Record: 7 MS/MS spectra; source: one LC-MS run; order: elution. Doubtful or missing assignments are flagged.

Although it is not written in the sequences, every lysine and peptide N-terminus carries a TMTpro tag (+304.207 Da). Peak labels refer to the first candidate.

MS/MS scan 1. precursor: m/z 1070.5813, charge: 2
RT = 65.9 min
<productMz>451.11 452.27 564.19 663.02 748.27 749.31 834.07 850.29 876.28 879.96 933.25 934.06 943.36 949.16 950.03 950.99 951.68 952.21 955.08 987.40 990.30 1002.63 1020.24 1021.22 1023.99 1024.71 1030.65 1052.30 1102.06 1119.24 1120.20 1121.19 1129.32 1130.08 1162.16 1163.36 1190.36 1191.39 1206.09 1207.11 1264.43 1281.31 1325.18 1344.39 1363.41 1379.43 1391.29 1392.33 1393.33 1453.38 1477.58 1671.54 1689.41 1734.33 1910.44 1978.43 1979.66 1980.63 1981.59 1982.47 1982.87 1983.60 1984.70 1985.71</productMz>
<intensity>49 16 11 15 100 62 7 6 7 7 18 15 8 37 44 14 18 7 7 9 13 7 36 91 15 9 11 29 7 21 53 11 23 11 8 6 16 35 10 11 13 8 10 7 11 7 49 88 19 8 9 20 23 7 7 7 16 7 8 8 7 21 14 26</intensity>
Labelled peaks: 451.11 [y1], 564.19 [y2], 748.27 [y4], 876.28 [y5], 933.25 [y6], 1020.24 [y7], 1119.24 [y8], 1190.36 [y9], 1477.58 [y12], 663.02 [b3], 950.03 [b6], 1021.22 [b7], 1120.20 [b8], 1207.11 [b9], 1264.43 [b10], 1392.33 [b11], 1689.41 [b14], 1671.54 [b14-H2O], 452.27 [y1 M+1], 749.31 [y4 M+1], 950.99 [b6 M+1], 1121.19 [b8 M+1], 1393.33 [b11 M+1]
Rank 1: TEQGN(deam)DAVSGQPSIK
Confidence: moderate, 75%
Competing matches: TEQGNDAVSGQPSIK picked at isotope +1 (very weak, 10%)
Neutral mass: 2139.148 Da

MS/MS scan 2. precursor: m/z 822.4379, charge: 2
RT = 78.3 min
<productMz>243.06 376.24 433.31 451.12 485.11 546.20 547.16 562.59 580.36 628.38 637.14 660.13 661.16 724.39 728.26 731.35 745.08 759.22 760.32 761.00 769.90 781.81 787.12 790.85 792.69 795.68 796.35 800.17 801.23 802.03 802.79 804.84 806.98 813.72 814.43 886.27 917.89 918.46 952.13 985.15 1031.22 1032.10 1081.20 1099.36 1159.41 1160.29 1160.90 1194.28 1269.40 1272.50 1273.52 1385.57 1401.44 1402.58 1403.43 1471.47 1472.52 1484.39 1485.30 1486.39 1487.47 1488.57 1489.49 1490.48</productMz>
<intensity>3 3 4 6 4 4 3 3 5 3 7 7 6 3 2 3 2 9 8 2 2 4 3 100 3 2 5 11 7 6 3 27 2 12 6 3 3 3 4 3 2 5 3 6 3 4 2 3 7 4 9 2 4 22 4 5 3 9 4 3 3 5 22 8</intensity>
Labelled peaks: 243.06 [y2], 485.11 [y4], 376.24 [b1], 546.20 [b3], 660.13 [b4], 759.22 [b5], 1031.22 [b8], 1159.41 [b9], 1272.50 [b10], 1401.44 [b11], 1488.57 [b12], 1471.47 [b12-NH3], 731.35 [a5], 1472.52 [b12-NH3 M+1]
Rank 1: AGLNVGTNQLESH
Confidence: strong, 90%
Mods: only the fixed ones
Neutral mass: 1642.861 Da
Stretches of unproven order: G2-L3, G6-N8

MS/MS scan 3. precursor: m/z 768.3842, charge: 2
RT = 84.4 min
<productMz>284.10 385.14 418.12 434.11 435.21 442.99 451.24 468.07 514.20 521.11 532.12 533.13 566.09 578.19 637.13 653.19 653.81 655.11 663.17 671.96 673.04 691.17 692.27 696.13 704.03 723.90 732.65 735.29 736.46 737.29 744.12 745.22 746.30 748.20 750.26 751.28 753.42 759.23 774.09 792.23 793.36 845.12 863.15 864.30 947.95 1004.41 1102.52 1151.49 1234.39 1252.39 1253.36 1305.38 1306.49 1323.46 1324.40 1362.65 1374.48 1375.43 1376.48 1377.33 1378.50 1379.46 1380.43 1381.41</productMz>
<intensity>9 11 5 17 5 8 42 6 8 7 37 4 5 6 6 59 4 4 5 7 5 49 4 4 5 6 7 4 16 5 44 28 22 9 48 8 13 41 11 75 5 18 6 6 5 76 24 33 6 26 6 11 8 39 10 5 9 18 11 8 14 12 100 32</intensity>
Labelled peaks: 284.10 [y3], 385.14 [y4], 532.12 [y5], 744.12 [y7], 845.12 [y8], 1102.52 [y11], 434.11 [b1], 521.11 [b2], 578.19 [b3], 691.17 [b4], 792.23 [b5], 1004.41 [b7], 1151.49 [b8], 1252.39 [b9], 1323.46 [b10], 1380.43 [b11], 774.09 [b5-H2O], 1234.39 [b9-H2O], 1305.38 [b10-H2O], 1362.65 [b11-H2O], 663.17 [a4], 759.23 [parent-H2O++], 435.21 [b1 M+1], 533.13 [y5 M+1], 692.27 [b4 M+1], 793.36 [b5 M+1], 1253.36 [b9 M+1], 1306.49 [b10-H2O M+1], 1324.40 [b10 M+1], 1381.41 [b11 M+1]
Rank 1: ESGITPDFTAGH
Confidence: very strong, 99%
Mods: only the fixed ones
Neutral mass: 1534.754 Da
Stretches of unproven order: P6-D7

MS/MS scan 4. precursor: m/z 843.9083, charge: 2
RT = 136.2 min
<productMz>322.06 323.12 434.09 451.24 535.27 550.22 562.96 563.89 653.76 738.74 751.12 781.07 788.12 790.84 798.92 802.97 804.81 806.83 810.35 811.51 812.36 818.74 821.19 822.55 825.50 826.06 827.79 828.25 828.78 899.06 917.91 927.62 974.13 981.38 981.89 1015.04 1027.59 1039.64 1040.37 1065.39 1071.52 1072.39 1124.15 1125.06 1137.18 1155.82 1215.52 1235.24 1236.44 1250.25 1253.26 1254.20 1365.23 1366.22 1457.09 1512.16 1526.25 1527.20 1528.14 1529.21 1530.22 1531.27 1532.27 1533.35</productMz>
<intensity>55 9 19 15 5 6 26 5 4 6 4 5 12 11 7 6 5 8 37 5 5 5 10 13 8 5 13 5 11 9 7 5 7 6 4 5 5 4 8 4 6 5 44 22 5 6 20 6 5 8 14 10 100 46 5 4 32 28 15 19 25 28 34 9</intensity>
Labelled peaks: 322.06 [y2], 550.22 [y4], 899.06 [y6], 1124.15 [y8], 1253.26 [y9], 434.09 [b1], 562.96 [b2], 788.12 [b4], 974.13 [b5], 1137.18 [b6], 1250.25 [b7], 1365.23 [b8], 1235.24 [y9-H2O], 563.89 [b2 M+1], 1125.06 [y8 M+1], 1254.20 [y9 M+1], 1366.22 [b8 M+1]
Rank 1: EEPQWM(diox)LDFR
Confidence: moderate, 80%
Competing matches: EEPQW(diox)MLDFR (very weak, 10%)
Neutral mass: 1685.802 Da

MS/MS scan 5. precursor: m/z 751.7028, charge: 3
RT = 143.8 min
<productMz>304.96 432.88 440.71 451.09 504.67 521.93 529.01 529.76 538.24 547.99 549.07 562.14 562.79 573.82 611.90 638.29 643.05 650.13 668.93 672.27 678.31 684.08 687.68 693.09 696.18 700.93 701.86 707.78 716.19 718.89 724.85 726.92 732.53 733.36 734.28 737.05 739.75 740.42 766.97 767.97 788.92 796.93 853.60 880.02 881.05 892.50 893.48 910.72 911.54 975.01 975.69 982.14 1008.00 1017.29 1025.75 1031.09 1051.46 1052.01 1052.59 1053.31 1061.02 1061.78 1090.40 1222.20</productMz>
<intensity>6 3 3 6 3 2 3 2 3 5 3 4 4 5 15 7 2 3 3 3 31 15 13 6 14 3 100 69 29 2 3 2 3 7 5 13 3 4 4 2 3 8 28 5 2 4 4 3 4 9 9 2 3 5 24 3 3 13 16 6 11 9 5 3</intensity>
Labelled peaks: 611.90 [b8++], 668.93 [b9++], 796.93 [b11++], 853.60 [b12++], 975.01 [b14++], 1025.75 [b15++], 1061.02 [b16++], 678.31 [y12-H2O++], 1052.01 [b16-H2O++]
Rank 1: M(ox)SDLLQDVNQQLDQTAN
Confidence: strong, 90%
Mods: oxidation on M1
Neutral mass: 2252.087 Da
Stretches of unproven order: M1-V8, D13-Q14

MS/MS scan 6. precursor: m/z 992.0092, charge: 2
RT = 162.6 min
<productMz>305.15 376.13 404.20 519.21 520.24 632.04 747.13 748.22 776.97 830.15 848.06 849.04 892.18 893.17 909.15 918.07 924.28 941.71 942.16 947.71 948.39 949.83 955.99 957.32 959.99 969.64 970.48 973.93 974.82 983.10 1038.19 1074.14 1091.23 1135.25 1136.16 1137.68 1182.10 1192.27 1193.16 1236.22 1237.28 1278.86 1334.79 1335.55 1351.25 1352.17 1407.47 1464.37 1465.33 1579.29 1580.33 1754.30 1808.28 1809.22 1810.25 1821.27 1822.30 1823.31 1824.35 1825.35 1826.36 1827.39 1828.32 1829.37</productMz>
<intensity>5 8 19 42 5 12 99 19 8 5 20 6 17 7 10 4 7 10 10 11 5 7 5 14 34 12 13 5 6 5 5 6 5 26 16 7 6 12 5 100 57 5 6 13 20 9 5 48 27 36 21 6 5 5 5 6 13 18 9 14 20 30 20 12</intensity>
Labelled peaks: 909.15 [y7], 1038.19 [y8], 1135.25 [y9], 1236.22 [y10], 1351.25 [y11], 1464.37 [y12], 1579.29 [y13], 404.20 [b1], 632.04 [b3], 747.13 [b4], 848.06 [b5], 1074.14 [b7], 892.18 [y7-NH3], 830.15 [b5-H2O], 376.13 [a1], 748.22 [b4 M+1], 849.04 [b5 M+1], 893.17 [y7-NH3 M+1], 1136.16 [y9 M+1], 1237.28 [y10 M+1], 1352.17 [y11 M+1], 1465.33 [y12 M+1], 1580.33 [y13 M+1]
Rank 1: VDIDTPEW(diox)NFIAAR
Confidence: strong, 85%
Mods: dioxidation on W8
Protein match: Ribonucleoside-diphosphate reductase (2.9, B6V2M9)
Protein's organism: Bacillus phage
Neutral mass: 1982.004 Da
Stretches of unproven order: W8-R14

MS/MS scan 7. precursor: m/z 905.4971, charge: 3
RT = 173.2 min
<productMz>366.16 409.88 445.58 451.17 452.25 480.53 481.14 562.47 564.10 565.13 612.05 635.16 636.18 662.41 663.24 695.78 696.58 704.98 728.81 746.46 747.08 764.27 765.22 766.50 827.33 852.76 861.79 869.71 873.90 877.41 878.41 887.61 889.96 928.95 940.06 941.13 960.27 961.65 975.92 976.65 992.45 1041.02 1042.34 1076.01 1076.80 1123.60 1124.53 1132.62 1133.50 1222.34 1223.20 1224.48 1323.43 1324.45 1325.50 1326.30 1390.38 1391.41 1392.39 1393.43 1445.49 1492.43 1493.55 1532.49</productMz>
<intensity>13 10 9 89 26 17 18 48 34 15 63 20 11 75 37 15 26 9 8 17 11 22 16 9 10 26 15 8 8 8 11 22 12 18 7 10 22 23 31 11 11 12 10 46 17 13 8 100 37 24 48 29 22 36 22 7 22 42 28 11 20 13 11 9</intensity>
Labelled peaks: -
Rank 1: unknown
Neutral mass: 2713.469 Da

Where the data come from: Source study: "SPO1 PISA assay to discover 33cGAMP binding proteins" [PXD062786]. Sample from Bacillus phage SPO1. Experimental condition: material: phage-infected cell lysate; extract: soluble protein after heat treatment (PISA); multiplexed conditions: buffer control, 3′3′-cGAMP 200 µM, 3′3′-cGG 200 µM; heat gradient 48–58 °C. Proteins were subjected to digestion with trypsin. Mass spectrometer Orbitrap Eclipse, fragmentation CID. Fragment tolerance: 0.5 m/z.